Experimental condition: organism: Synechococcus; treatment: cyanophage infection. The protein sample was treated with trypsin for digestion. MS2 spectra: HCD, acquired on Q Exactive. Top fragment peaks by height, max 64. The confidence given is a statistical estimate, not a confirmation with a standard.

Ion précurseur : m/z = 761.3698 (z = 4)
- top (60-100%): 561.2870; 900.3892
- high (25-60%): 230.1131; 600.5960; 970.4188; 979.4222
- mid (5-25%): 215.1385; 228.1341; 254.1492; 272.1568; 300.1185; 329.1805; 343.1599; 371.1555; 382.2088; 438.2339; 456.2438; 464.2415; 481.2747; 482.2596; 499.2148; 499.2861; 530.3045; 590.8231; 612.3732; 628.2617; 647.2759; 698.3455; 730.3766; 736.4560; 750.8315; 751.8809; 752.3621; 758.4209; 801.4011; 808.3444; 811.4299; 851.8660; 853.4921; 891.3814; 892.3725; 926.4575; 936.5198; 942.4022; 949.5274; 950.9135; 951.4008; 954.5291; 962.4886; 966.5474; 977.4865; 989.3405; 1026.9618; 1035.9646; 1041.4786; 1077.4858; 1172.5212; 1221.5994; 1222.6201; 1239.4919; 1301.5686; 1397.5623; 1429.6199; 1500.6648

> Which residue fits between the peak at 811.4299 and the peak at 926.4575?
The interval measures 115.0276 and matches aspartate (D), residue mass 115.0269.

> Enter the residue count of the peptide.
29 residues in total.

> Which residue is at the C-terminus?
Lysine (K).

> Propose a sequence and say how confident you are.
GLTQVLSTATLGTPSDAQEMDDLHPSTEK 99%

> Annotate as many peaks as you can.
215.1385,int. LT
228.1341,int. QV
230.1131,int. TQ
254.1492,b3-18
272.1568,b3
300.1185,int. PSD
329.1805,int. TQV
343.1599,int. GTPS
371.1555,int. PSDA
382.2088,b4-18
481.2747,b5-18
482.2596,b5-17
499.2148,int. PSDAQ
499.2861,b5
561.2870,y5
600.5960,y16^3+
612.3732,b6
698.3455,y6
750.8315,y13^2+
808.3444,y14^2+
811.4299,y7
851.8660,y15^2+
891.3814,y16-18^2+
900.3892,y16^2+
926.4575,y8
942.4022,y17-17^2+
950.9135,y17^2+
954.5291,b10-18
970.4188,y18-18^2+
979.4222,y18^2+
1026.9618,y19-18^2+
1035.9646,y19^2+
1041.4786,y9
1077.4858,y20-18^2+
1172.5212,y10
1301.5686,y11
1429.6199,y12
1500.6648,y13

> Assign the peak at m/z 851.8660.
m/z 851.8660, ion y15^2+, the last 15 residues (SDAQEMDDLHPSTEK), charge 2+.

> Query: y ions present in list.
y5, y6, y7, y8, y9, y10, y11, y12, y13, y14, y15, y16, y17, y18 and y19.

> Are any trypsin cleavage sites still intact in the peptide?
None present.